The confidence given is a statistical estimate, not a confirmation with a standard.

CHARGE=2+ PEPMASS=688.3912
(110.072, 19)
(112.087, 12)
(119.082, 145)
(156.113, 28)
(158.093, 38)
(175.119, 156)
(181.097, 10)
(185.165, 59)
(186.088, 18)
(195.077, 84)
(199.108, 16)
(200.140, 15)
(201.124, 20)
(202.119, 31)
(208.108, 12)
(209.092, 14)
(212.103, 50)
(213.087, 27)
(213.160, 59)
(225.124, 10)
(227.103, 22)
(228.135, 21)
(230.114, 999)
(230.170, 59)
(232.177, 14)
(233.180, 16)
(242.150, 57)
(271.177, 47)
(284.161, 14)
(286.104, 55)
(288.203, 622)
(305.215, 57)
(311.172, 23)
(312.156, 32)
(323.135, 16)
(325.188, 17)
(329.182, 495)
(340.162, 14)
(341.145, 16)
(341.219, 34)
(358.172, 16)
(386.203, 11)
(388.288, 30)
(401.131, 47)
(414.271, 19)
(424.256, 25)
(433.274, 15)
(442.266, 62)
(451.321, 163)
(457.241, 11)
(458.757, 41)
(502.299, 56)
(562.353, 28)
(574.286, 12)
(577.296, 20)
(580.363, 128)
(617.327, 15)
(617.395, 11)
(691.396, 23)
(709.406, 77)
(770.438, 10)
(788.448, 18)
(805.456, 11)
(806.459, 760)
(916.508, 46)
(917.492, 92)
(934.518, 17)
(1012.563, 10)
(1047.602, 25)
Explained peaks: 230.114 is b2 | 806.459 is y4 | 329.182 is b3 | 451.321 is y1 | 580.363 is y2 | 917.492 is y5-NH3 | 709.406 is y3 | 442.266 is b4 | 185.165 is int(VL-CO) | 213.160 is int(VL) | 242.150 is int(LQ) | 305.215 is whole tag | 212.103 is b2-H2O | 916.508 is y5-H2O | 458.757 is y5-H2O++ | 341.219 is int(QVL) | 312.156 is b3-NH3 | 202.119 is a2 | 562.353 is y2-H2O | 213.087 is b2-NH3 | 1047.602 is y6 | 424.256 is b4-H2O | 691.396 is y3-H2O | 311.172 is b3-H2O | 227.103 is int(PE) | 228.135 is int(QV) | 414.271 is a4 | 788.448 is y4-H2O | 934.518 is y5 | 199.108 is int(PE-CO) | 200.140 is int(QV-CO) | 209.092 is int(PE-H2O)
Suggested sequence: TQVLQPEEK[+304.2071] (confidence 99%)
Mods: a TMTpro tag on K9; Theoretical neutral mass: 1374.7679 Da; Bond coverage: 7 of 8; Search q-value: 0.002; Protein: Mitochondrial inner membrane m-AAA protease component AFG3L2 (AFG3L2, Q9Y4W6); Stretches of unproven order: T1-Q2

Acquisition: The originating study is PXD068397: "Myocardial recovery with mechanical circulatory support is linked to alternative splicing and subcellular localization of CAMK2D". Sample source (organism): Homo sapiens. The enzyme used for digestion was trypsin. Spectra from Q Exactive HF-X. Processing: isotope clusters collapsed and converted to charge 1; other peaks left as measured.